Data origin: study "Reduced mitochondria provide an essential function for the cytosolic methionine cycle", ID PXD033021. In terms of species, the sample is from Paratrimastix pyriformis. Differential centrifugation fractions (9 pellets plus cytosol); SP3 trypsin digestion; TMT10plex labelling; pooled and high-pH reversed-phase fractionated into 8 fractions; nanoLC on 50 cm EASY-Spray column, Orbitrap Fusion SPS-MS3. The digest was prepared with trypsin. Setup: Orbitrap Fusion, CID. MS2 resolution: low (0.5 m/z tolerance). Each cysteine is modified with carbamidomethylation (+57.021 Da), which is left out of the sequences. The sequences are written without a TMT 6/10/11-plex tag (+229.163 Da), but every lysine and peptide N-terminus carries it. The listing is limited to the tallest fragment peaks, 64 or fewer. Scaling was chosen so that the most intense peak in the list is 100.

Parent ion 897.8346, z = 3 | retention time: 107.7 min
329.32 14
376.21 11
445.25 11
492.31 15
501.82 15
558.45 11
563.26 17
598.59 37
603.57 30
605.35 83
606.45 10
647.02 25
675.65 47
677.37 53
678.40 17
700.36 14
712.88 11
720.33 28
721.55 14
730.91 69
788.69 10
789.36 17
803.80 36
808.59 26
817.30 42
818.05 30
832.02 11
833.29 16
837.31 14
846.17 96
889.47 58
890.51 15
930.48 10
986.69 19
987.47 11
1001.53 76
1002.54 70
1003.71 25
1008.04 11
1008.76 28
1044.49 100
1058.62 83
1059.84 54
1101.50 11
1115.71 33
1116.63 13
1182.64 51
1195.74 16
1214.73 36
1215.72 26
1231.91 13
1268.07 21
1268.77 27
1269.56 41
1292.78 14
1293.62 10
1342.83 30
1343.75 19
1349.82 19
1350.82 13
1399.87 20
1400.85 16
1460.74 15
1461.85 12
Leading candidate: VYANPDILVQGPHGPAIDTQK (confidence 99%)
Elemental formula: C116[13C]8H197N29[15N]2O35
Theoretical neutral mass: 2690.4797 Da
Cleavages seen: 16 of 20
Protein match: Flavin reductase family protein (PAPYR_2891, A0ABQ8UPC1)
Protein positions: 142-162
Taxon: Paratrimastix pyriformis
Neutral mass: 2690.482 Da
Residues whose order the peaks leave open: P5-D6, P15-A16, T19-Q20
Ion assignments: 329.32 is b1; 376.21 is y1; 492.31 is b2; 563.26 is b3; 598.59 is y9^2; 605.35 is y3; 606.45 is y3 isotope; 647.02 is y10^2; 675.65 is y11^2; 677.37 is b4; 678.40 is b4 isotope; 700.36 is b11^2; 720.33 is y4; 789.36 is y13^2; 808.59 is b13-18^2; 817.30 is b13^2; 846.17 is b14^2; 889.47 is b6; 890.51 is b6 isotope; 930.48 is b16^2; 986.69 is b17^2; 1001.53 is y7; 1008.04 is y17^2; 1044.49 is b18^2; 1058.62 is y8; 1115.71 is b8; 1116.63 is b8 isotope; 1195.74 is y9; 1214.73 is b9; 1215.72 is b9 isotope; 1292.78 is y10; 1293.62 is y10 isotope; 1342.83 is b10; 1343.75 is b10 isotope; 1349.82 is y11; 1350.82 is y11 isotope; 1399.87 is b11; 1400.85 is b11 isotope; 1460.74 is y12-17; 1461.85 is y12-17 isotope